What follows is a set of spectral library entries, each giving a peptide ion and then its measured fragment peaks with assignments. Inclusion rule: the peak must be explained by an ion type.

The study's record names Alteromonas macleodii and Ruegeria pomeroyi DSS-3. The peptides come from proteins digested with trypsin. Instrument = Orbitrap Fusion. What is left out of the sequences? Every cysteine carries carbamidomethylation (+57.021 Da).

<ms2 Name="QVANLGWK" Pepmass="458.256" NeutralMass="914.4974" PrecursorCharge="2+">
<peak_mz>158.092 159.091 186.087 200.139 210.123 211.107 216.113 228.134 244.109 271.176 281.160 282.144 285.156 299.171 316.166 333.192 356.192 390.213 395.203 396.187 449.250 503.297 508.288 565.309 600.313 617.340 671.351 688.377 787.444</peak_mz>
<h>73 680 351 563 267 159 102 177 118 102 107 122 104 65 84 419 119 717 296 111 703 463 143 535 261 332 192 1000 88</h>
<ion>"internal AN-CO" "Imm-W" "internal AN" "a2" "b2-H2O" "b2-NH3" "internal GW-CO" "b2" "internal GW" "a3" "b3-H2O" "b3-NH3" "internal VAN" "b3" "y2-NH3" "y2" "internal ANLG" "y3" "b4-H2O" "b4-NH3" "precursor-H2O++" "y4" "b5-H2O" "b6-H2O" "y5-NH3" "y5" "y6-NH3" "y6" "y7"</ion>
</ms2>
Probability: 0.99

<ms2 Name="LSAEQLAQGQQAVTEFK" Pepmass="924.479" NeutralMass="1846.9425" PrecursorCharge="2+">
<peak_mz>159.076 183.112 200.103 201.086 201.123 214.155 240.097 242.149 254.149 258.108 288.118 294.181 313.185 329.146 373.206 383.192 385.182 401.203 416.176 423.223 511.249 524.271 529.262 623.342 642.345 694.374 713.379 822.429 1007.514 1118.552 1135.579 1206.610 1319.685 1430.736</peak_mz>
<h>125 344 151 278 190 135 178 280 281 315 222 617 135 276 85 160 88 225 266 148 289 855 357 271 146 326 153 162 801 353 448 1000 607 179</h>
<ion>"internal SA" "b2-H2O" "internal AQ" "internal AE" "b2" "internal QL-CO" "internal EQ-H2O" "internal QL" "b3-H2O" "internal EQ" "internal SAE" "y2" "internal QLA" "internal AEQ" "a4" "b4-H2O" "internal AQGQ" "b4" "internal SAEQ" "y3" "b5-H2O" "y4" "b5" "y5" "b6" "y6" "b7" "y7" "y9" "y10-NH3" "y10" "y11" "y12" "y13-NH3"</ion>
</ms2>
Probability: 0.99

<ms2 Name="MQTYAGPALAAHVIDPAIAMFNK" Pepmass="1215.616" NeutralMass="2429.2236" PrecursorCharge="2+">
<peak_mz>169.097 203.084 212.103 226.118 230.114 243.079 244.131 260.106 261.155 262.119 265.118 282.181 336.155 343.143 353.218 361.152 408.222 506.209 539.266 610.302 723.383 891.474 918.483 945.506 954.003 1006.511 1119.588 1218.657 1311.651 1355.722 1424.726 1426.758 1497.777 1539.745 1836.015</peak_mz>
<h>221 48 77 202 93 71 63 411 443 47 50 63 107 205 92 253 414 107 302 496 67 1000 184 285 96 101 187 100 226 103 95 108 214 548 98</h>
<ion>"internal PA" "internal AM" "internal QT-H2O" "internal AGP" "internal QT" "b2-NH3" "y2-NH3" "b2" "y2" "internal FN" "internal TY" "internal PAL" "internal TYA" "b3-H2O" "internal PALA" "b3" "y3" "b4-H2O" "y4" "y5" "y6" "y8" "y18++" "y19-NH3++" "y19++" "y9" "y10" "y11" "b13" "y12" "b14" "y13" "y14" "b15" "y18"</ion>
</ms2>
Probability: 0.99

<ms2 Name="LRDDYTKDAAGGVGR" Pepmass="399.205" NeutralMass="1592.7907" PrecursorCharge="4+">
<peak_mz>158.092 175.119 215.114 232.140 253.166 331.208 388.230 445.252 495.237 500.244 504.242 539.761 540.262 663.308 746.344 764.360</peak_mz>
<h>203 686 148 1000 83 254 208 419 146 293 150 221 227 130 99 181</h>
<ion>"y1-NH3" "y1" "y2-NH3" "y2" "b2-NH3" "y3" "y4" "y5" "b8-H2O++" "b4" "b8++" "b9++" "b9++ isotope" "b5" "b6-H2O" "b6"</ion>
</ms2>
Probability: 0.99